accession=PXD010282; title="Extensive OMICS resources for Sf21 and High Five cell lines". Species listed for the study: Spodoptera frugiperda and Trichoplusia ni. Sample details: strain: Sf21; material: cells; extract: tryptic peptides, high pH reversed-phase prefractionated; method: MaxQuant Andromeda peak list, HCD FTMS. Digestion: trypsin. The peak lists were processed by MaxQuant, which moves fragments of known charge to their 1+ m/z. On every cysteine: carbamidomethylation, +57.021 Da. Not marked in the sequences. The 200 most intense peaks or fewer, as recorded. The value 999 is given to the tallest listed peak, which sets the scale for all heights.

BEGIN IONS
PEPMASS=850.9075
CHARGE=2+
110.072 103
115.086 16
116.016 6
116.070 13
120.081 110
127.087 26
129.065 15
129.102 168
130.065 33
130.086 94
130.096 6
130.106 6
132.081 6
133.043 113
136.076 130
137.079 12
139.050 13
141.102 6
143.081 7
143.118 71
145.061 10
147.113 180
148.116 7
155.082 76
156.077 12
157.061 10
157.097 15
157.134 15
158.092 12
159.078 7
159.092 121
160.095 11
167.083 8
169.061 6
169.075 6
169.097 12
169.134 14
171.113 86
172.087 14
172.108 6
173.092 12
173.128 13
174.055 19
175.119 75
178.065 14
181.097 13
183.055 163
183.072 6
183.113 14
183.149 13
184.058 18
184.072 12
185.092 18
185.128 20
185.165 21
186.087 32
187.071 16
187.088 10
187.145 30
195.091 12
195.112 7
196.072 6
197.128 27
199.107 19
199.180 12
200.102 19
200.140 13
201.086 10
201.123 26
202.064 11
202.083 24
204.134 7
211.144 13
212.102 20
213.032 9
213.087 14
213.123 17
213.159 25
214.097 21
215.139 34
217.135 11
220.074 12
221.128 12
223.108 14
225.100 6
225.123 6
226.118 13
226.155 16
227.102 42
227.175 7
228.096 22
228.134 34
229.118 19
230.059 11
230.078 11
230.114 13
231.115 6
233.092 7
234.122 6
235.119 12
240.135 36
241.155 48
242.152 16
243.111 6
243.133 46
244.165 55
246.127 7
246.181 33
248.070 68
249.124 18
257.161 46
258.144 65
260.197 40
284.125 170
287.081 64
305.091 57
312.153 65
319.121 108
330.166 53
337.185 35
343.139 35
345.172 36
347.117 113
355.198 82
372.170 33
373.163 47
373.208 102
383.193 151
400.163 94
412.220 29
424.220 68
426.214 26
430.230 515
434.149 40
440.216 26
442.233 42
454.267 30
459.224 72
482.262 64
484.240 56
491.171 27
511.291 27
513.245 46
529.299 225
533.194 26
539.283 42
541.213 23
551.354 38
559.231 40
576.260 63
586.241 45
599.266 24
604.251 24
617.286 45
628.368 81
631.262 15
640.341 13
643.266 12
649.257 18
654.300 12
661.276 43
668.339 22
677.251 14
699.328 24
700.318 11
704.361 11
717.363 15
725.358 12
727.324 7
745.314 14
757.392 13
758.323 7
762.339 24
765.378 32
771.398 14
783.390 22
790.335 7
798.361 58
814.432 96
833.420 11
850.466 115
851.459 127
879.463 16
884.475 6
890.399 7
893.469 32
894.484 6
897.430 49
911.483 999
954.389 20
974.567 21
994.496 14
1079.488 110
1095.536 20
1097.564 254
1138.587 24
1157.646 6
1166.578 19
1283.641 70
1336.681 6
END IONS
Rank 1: LGSCWWPGEVVGPEK
Probability: 99%
Calculated monoisotopic mass: 1699.8028 Da
Mass error: -1.4 ppm
Matched intensity: 58%
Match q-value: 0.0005
Observed mass: 1699.800 Da
Order not fixed by the main ion series: L1-G2, G8-E9, P13-E14
Ion assignments: 127.087 is int PG-CO, 129.102 is y1-H2O, 130.086 is y1-NH3, 133.043 is immonium C(cam), 143.118 is a2, 145.061 is int GS, 147.113 is y1, 148.116 is y1+i, 155.082 is int PG, 157.097 is int VG, 159.078 is int GE-CO, 159.092 is immonium W, 160.095 is immonium W+i, 169.061 is int GE-H2O, 171.113 is b2, 187.071 is int GE, 199.107 is int PE-CO, 201.123 is int EV-CO, 220.074 is int SC-CO, 227.102 is int PE, 229.118 is int EV, 230.059 is int SC-H2O, 240.135 is b3-H2O, 248.070 is int SC, 258.144 is b3, 284.125 is int PGE, 287.081 is int GSC-H2O, 305.091 is int GSC, 319.121 is int CW-CO, 345.172 is int WW-CO, 347.117 is int CW, 355.198 is y3-H2O, 373.163 is int WW, 373.208 is y3, 383.193 is int PGEV, 400.163 is b4-H2O, 412.220 is y4-H2O, 430.230 is y4, 434.149 is int SCW, 482.262 is int PGEVV, 491.171 is int GSCW, 511.291 is y5-H2O, 529.299 is y5, 533.194 is int CWW, 539.283 is int PGEVVG, 576.260 is a5, 586.241 is b5-H2O, 604.251 is b5, 628.368 is y6, 762.339 is a6, 790.335 is b6, 814.432 is y8, 893.469 is y9-H2O, 911.483 is y9, 1097.564 is y10, 1283.641 is y11